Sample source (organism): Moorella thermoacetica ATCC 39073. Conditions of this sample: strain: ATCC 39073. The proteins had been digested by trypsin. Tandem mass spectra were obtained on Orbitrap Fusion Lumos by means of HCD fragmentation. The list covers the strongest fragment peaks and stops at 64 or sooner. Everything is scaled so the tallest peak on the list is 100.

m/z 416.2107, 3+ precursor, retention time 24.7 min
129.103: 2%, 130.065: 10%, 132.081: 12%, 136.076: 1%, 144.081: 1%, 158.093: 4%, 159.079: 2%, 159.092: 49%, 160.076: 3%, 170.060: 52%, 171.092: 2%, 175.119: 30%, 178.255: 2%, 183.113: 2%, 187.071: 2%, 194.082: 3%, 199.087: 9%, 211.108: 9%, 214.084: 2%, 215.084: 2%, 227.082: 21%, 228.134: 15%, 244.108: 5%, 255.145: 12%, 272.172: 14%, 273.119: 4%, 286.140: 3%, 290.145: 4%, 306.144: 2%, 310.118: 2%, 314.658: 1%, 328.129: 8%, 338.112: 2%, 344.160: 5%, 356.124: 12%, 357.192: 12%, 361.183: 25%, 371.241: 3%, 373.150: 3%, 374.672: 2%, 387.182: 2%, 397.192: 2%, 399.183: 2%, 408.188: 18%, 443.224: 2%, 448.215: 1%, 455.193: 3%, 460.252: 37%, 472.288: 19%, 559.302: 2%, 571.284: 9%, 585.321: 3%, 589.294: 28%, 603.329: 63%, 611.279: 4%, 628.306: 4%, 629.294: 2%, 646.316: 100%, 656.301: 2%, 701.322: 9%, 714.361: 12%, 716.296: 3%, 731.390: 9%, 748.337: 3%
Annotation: y1 +R 175.119; y4 +GSE 448.215; y5 +Y 611.279; y5++ 306.144; y6 +H 748.337; y6++ 374.672; b2 +TG 159.079; y1-NH3 158.093; immonium Y 136.076
Peptide call: TGGLGIHYGSER (0.55); alternatively another sequence or form (0.45)
Observed mass: 1245.610 Da